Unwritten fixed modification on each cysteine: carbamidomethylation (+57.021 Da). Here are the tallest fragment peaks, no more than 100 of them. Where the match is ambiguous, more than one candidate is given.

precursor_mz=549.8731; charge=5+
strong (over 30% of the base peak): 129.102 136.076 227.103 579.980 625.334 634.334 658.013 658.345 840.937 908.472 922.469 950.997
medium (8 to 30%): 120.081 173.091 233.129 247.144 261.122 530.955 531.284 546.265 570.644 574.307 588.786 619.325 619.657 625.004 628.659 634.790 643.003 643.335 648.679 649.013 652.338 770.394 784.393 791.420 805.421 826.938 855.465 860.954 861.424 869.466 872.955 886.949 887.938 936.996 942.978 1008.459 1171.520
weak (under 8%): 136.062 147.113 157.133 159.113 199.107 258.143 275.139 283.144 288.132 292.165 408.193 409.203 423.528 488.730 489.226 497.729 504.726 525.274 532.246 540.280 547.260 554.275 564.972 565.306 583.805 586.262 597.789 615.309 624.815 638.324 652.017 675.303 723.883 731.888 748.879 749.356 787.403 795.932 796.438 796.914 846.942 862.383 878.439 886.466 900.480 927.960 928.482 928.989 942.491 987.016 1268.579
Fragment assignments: 147.113: y1 +K; 409.203: y3 +FD; 546.265: y4 +H; 675.303: y5 +E; 1008.459: y7 +FW; 504.726: y7(2+); 1171.520: y8 +Y; 586.262: y8(2+); 1268.579: y9 +P; 634.790: y9(2+); 423.528: y9(3+); 497.729: b8(2+); 554.275: b9(2+) +L; 597.789: b10(2+) +S; 942.978: b16(2+); 129.102: y1-H2O; 488.730: b8-H2O(2+); 489.226: b8-NH3(2+); 588.786: b10-H2O(2+); 638.324: b11-H2O(2+); 120.081: Imm-F; 136.076: Imm-Y
Best hit: RKYSNEDTLSVALPYFWEHFDK
ID confidence: confident
Mods: none; Theoretical neutral mass: 2744.3235 Da; Intensity explained: 21%; Bond coverage: 11 of 21; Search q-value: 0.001; Protein: Elongation factor 1-gamma (EEF1G, P26641); Location: 295-316; Observed mass: 2744.329 Da; Order taken from the database: R1-T8, V11-L13, F20-D21

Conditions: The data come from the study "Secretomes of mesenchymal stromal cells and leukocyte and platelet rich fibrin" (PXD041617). The biological material was derived from Homo sapiens. Sample conditions: material: L-PRF conditioned medium; extract: conditioned medium, 3 kDa ultrafiltration. Proteolysis: trypsin. Instrument = LTQ Orbitrap Elite; fragmentation = HCD.